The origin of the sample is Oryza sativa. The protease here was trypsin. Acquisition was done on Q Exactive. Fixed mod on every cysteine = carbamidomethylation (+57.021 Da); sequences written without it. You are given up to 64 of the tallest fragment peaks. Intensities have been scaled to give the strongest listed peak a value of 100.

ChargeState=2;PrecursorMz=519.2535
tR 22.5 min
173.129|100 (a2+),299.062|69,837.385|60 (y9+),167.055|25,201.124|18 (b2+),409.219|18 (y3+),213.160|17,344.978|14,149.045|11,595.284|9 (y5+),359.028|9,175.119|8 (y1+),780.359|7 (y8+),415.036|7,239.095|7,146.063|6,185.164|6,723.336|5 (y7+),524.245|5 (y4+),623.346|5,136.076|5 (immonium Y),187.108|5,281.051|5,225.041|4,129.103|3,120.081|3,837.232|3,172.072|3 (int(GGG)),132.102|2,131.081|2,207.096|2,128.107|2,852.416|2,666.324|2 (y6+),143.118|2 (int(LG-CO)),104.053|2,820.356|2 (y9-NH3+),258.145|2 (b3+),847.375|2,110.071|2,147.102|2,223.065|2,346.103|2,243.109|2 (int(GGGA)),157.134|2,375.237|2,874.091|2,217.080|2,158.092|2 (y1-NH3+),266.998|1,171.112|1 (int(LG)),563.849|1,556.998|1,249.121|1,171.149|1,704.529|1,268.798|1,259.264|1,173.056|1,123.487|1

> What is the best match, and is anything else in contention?
SLGGGAADYAR, 99%

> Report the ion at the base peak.
The peak at m/z 173.129 is a2+: the first 2 residues (SL), charge 1+, minus CO.

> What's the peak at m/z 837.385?
Ion y9+ is the peak at m/z 837.385: the last 9 residues (GGGAADYAR), charge 1+.

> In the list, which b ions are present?
b2 and b3.